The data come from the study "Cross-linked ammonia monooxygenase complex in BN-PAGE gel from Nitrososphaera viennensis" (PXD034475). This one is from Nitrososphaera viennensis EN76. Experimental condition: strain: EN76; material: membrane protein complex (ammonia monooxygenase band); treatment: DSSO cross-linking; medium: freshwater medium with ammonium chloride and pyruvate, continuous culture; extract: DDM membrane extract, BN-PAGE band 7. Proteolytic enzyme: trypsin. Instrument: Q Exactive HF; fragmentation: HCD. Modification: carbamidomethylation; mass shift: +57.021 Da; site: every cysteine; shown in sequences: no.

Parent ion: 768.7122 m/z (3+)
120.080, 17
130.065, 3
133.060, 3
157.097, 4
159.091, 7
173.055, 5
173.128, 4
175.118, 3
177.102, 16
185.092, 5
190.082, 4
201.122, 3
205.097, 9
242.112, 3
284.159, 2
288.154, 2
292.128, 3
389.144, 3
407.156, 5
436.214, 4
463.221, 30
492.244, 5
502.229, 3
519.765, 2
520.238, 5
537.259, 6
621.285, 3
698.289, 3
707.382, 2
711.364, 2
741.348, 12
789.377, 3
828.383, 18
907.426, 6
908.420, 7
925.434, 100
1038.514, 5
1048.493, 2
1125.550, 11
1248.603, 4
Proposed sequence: GFSDITSVTGTLSLPSGFTSSSR (near certain, 99%)
Modified residues: none | Formula: C99H158N26O37 | Calculated monoisotopic mass: 2303.1281 Da | Error: -5.8 ppm | Bonds covered: 13 of 22 | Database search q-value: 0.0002 | Protein's organism: Nitrososphaera viennensis
Peak annotations:
y9+: 925.43
y9++: 463.22
y8+: 828.38
imm F: 120.08
a2+: 177.10
y7+: 741.35
y11+: 1125.55
b2+: 205.10
y9-H2O+: 907.43
y5+: 537.26
y10+: 1038.51
b5+: 520.24
a5+: 492.24
b4+: 407.16
int(PS): 185.09
b13-H2O+: 1248.60
int(PS-CO): 157.10
y4+: 436.21
int(VT-CO): 173.13
b8-H2O+: 789.38
y1+: 175.12
b6+: 621.29
b3+: 292.13
int(PSG): 242.11
b4-H2O+: 389.14
b5-H2O+: 502.23
int(VT): 201.12
int(TSV): 288.15
y10++: 519.77
b11-H2O+: 1048.49